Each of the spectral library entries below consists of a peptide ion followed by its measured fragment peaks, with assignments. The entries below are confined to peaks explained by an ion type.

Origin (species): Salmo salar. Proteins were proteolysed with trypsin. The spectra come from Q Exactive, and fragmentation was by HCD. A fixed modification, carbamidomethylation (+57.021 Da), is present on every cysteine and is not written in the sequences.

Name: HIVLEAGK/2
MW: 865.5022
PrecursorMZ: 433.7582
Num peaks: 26
101.108 3 imm(K)
102.055 5 imm(E)
110.072 100 imm(H)
129.065 3 int AG
129.102 66 y(1)-H2O
130.086 36 y(1)-NH3
147.113 39 y(1)
185.165 9 int IV-CO
186.123 10 y(2)-H2O
187.107 4 y(2)-NH3
204.134 26 y(2)
213.159 12 int IV
223.155 78 a(2)
243.134 3 int LE
251.150 41 b(2)
275.171 33 y(3)
332.208 16 b(3)-H2O
342.203 5 int VLE
350.220 9 b(3)
386.203 5 y(4)-H2O
404.214 6 y(4)
463.302 6 b(4)
517.298 11 y(5)
592.343 7 b(5)
616.367 22 y(6)
729.445 8 y(7)
Estimated confidence: confident, 99%

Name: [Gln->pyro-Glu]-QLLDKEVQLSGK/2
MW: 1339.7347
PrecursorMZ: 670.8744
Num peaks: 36
101.071 13 imm(Q)
129.102 100 y(1)-H2O
130.087 19 y(1)-NH3
147.113 33 y(1)
186.124 12 y(2)-H2O
197.128 10 a(2)
204.135 39 y(2)
225.123 4 b(2)
273.156 4 y(3)-H2O
291.166 50 y(3)
338.204 4 b(3)
339.165 6 int EVQ-H2O
355.163 3 int DKE-H2O
357.175 4 int EVQ
357.215 3 int LDK
373.170 3 int DKE
404.251 15 y(4)
436.250 4 y(8)-NH3 2+
444.762 13 y(8) 2+
453.231 3 b(4)
502.275 7 y(9) 2+
514.303 4 y(5)-H2O
515.281 7 y(5)-NH3
532.309 9 y(5)
558.815 8 y(10) 2+
631.375 20 y(6)
661.867 4 parent-H2O 2+
662.368 4 parent-NH3 2+
692.358 7 b(6)-H2O
710.370 16 b(6)
760.421 26 y(7)
809.435 9 b(7)
888.504 7 y(8)
937.496 4 b(8)
985.536 4 y(9)-H2O
1003.545 10 y(9)
Estimated confidence: confident, 99%

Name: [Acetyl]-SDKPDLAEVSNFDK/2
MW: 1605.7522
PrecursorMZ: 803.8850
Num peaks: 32
101.107 1 imm(K)
120.081 9 imm(F)
129.102 100 y(1)-H2O
130.086 7 y(1)-NH3
147.113 13 y(1)
227.066 3 b(2)-H2O
244.129 17 y(2)-H2O
262.140 7 y(2)
300.155 1 int DLA
326.170 4 int PDL
355.160 5 b(3)-H2O
373.172 3 b(3)
397.206 2 int PDLA
409.206 3 y(3)
470.219 1 b(4)
523.248 4 y(4)
526.252 3 int PDLAE
585.253 2 b(5)
593.267 1 y(5)-NH3
610.285 8 y(5)
625.318 2 int PDLAEV
681.846 3 y(12) 2+
682.345 4 y(12) 2+ isotope
698.331 2 b(6)
709.357 5 y(6)
795.365 3 parent-NH3 2+
838.385 4 y(7)
909.424 7 y(8)
1022.504 3 y(9)
1137.554 2 y(10)
1217.560 2 y(11)-NH3
1234.591 23 y(11)
Estimated confidence: confident, 99%